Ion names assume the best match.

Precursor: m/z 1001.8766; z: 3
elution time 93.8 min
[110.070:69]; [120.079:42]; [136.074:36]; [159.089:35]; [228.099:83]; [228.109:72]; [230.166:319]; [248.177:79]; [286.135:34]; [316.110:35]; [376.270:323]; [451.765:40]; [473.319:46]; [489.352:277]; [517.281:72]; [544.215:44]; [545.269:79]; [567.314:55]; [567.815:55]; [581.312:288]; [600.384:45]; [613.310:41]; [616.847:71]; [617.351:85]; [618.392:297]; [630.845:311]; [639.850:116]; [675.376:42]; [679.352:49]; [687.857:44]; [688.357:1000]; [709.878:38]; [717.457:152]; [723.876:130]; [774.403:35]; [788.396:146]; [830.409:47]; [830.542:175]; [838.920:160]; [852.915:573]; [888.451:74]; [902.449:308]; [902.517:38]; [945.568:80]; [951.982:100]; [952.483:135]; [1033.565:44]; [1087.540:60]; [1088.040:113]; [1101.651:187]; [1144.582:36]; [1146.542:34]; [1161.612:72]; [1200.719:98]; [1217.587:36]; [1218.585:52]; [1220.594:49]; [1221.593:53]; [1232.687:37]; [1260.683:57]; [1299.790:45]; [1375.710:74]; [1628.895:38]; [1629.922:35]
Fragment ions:
  230.166 cleaved tag
  286.135 internal VN(+0.98)A
  316.110 internal N(+0.98)AE
  376.270 y1
  451.765 b4++
  489.352 y2
  517.281 b5++
  545.269 b3
  581.312 b6++
  600.384 y3-H2O
  617.351 internal K(+229.16)MQ
  618.392 y3
  630.845 b7++
  679.352 b8-H2O++
  688.357 b8++
  717.457 y4
  723.876 b9++
  788.396 b10++
  830.542 y5
  852.915 b11++
  902.449 b12++
  902.517 b4
  945.568 y6
  951.982 b13++
  952.483 b13++ iso1
  1033.565 b5
  1087.540 b16++
  1088.040 b16++ iso1
  1101.651 y8
  1144.582 b6-NH3
  1161.612 b6
  1200.719 y9
  1232.687 a7
  1260.683 b7
  1299.790 y10
  1375.710 b8
  1628.895 y13
Best candidate: (+229.16)-EGEK(+229.16)MQVN(+0.98)AEEVVVGDLVEIK(+229.16) [secure]
Chemical formula: C123[13C]12H226N27[15N]3O43S | Monoisotopic mass: 3002.6454 Da | Precursor mass error: -12.5 ppm | Share of listed intensity explained: 79% | Cleavages seen: 17 of 20 | Source protein: Sodium/potassium-transporting ATPase subunit alpha-3 (Atp1a3, Q6PIC6) | Precursor neutral mass: 3002.608 Da

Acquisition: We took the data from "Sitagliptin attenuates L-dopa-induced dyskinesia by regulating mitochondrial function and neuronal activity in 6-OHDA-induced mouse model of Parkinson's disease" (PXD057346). Species of origin: Mus musculus. Recorded for this sample: run type: fraction series; material: striatum; mixed conditions: vehicle + L-dopa and sitagliptin + L-dopa; fraction: fraction 07. Digestion: trypsin. The fragmentation method was HCD, and the measurements were made on Orbitrap Exploris 240.